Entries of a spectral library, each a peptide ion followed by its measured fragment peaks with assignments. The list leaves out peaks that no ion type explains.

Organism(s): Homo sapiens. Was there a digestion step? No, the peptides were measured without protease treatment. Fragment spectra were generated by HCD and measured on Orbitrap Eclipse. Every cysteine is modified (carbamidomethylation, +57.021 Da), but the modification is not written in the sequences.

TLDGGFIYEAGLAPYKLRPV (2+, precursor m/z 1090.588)
120.0793 17 Imm-F
136.0746 8 Imm-Y
187.1429 22 a_2
215.1379 14 b_2
230.0761 11 DGG internal
233.1260 5 PY-28 internal
261.1213 8 PY internal
262.1170 8 GGF internal
330.1677 7 b_3
371.2371 9 y_3
377.1459 16 DGGF internal
389.2154 14 PYK internal
426.1948 11 b_5-18
444.2144 6 b_5
484.3192 9 y_4
502.3013 8 PYKL internal
573.2711 25 b_6-18
591.2772 17 b_6
612.4148 7 y_5
658.3979 7 PYKLR internal
676.3667 6 a_7
686.3565 8 b_7-18
704.3673 8 b_7
795.4481 5 y_14(2+)
872.5358 67 y_7
926.0173 13 y_17(2+)
943.5701 41 y_8
983.5217 20 b_18(2+)
1056.6525 13 y_9
1082.0859 8 prec-17(2+)
1113.6758 55 y_10
1184.7109 59 y_11
1313.7516 47 y_12
1476.8159 100 y_13
1589.8961 32 y_14
1736.9602 6 y_15
1850.9886 7 y_17
Conf.: 0.99

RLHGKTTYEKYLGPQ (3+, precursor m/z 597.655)
127.0858 20 b_2-17(2+)
130.0490 18 y_1-17
136.0741 35 Imm-Y
147.0750 48 y_1
227.1059 17 y_2-17
244.1277 100 y_2
270.1924 17 b_2
296.6868 28 b_5(2+)
301.1505 45 y_3
347.2116 22 b_6(2+)
388.7307 18 b_7-18(2+)
407.2499 23 b_3
464.2738 20 b_4
479.2618 18 b_8(2+)
591.6446 24 prec-18(3+)
680.3568 36 b_11-18(2+)
774.4172 23 b_13(2+)
774.9244 35 b_13(2+) iso1
834.4401 24 y_7
997.4830 27 y_8
1086.5706 26 b_9
Conf.: 0.99